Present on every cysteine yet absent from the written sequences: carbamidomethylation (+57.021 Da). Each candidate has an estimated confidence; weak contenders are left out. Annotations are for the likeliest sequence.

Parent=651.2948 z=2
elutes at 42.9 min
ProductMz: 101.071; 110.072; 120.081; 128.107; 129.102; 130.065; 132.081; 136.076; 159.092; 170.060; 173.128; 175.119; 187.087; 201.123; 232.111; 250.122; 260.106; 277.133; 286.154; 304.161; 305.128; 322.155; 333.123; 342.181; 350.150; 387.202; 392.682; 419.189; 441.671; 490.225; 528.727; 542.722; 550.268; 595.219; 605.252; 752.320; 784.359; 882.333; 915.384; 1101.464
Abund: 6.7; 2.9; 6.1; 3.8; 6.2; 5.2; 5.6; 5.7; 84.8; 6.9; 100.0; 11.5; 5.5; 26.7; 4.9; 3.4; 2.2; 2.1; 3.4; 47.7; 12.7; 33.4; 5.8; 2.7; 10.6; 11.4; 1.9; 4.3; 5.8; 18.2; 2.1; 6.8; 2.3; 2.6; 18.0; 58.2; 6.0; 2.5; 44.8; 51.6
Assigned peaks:
175.119,y1 +R
304.161,y2 +E
419.189,y3 +D
490.225,y4 +A
605.252,y5 +D
752.320,y6 +F
915.384,y7 +Y
1101.464,y8 +W
201.123,b2 +TV
387.202,b3 +W
550.268,b4 +Y
286.154,y2-H2O
542.722,y8-NH3++
173.128,a2
322.155,int. WY-CO
350.150,int. WY
120.081,imm. F
136.076,imm. Y
159.092,imm. W
Putative peptide: TVWYFDADER - 99%
Modified residues: none
Elemental formula: C60H80N14O19
Bond coverage: 8 of 9
Protein match: Egl nine homolog 1 (EGLN1, Q9GZT9)
Residues: 387-396
Neutral mass: 1300.575 Da
Order not fixed by the main ion series: T1-V2

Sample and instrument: The sample analysed here came from Homo sapiens. Sample details: strain: HEK293T; medium: DMEM with 10% fetal calf serum and 2 mM glutamine; method: Q Exactive, HCD, label-free. For these spectra the fragmentation method was HCD.